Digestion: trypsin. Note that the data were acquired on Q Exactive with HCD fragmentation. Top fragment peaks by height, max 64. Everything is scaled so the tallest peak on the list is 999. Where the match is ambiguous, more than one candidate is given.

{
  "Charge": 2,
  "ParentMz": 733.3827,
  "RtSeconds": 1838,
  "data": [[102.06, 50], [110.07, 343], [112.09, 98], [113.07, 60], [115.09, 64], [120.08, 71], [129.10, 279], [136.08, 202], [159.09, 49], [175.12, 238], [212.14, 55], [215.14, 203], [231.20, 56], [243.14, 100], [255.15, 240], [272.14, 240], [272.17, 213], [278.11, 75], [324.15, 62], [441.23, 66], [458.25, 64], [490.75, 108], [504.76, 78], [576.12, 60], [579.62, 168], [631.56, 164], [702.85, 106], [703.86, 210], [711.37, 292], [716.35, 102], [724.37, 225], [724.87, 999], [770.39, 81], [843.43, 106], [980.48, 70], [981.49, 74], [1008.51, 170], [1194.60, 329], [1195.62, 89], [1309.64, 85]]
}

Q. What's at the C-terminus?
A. Arginine, R.

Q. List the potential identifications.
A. RDLTHFTHWPR - 99%

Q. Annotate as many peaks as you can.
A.
110.07,imm. H
112.09,imm. R-NH3
120.08,imm. F
159.09,imm. W
175.12,y1
215.14,internal LT
255.15,y2-NH3
272.14,b2
272.17,y2
324.15,internal HW
441.23,y3-NH3
458.25,y3
490.75,y7²⁺
504.76,b8²⁺
724.37,precursor-H2O²⁺
724.87,precursor-NH3²⁺
770.39,b6
843.43,y6
980.48,y7
981.49,y7 13C
1008.51,b8
1194.60,b9
1309.64,y10

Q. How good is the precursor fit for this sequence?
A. The mass error is +9.1 ppm, as the calculated m/z is 733.3760.

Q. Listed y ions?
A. y1, y2, y3, y6, y7 and y10.

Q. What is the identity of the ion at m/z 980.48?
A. That peak, m/z 980.48, is y7: the last 7 residues (HFTHWPR), charge 1+.

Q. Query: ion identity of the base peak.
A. Peak at m/z 724.87, assigned precursor-NH3²⁺: the whole peptide after loss of ammonia.